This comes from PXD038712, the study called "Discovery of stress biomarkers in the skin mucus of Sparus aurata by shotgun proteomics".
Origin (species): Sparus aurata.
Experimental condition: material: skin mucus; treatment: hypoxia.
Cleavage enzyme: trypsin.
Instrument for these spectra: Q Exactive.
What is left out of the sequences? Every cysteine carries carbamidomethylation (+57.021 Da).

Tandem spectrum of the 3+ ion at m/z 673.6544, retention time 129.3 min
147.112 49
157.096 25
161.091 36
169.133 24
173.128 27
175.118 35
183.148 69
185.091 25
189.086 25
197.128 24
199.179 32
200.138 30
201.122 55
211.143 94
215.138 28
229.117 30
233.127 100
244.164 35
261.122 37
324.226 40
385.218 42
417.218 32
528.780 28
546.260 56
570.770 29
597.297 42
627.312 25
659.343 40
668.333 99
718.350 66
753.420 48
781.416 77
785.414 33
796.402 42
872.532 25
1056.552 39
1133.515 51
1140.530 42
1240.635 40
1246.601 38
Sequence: QDFFDLLSEQHIEGGQR - 0.90
Mass error: -4.0 ppm
Intensity explained: 18%
Protein match: Transcription elongation regulator 1 (TCERG1, A0A671VSI0)
Species: Sparus aurata
Stretches of unproven order: Q1-L6, S8-Q10, G14-Q16
Marked peaks: y1 at 175.12, y4 at 417.22, y5 at 546.26, y6 at 659.34, y7 at 796.40, y10 at 1140.53, y10(2+) at 570.77, y11(2+) at 627.31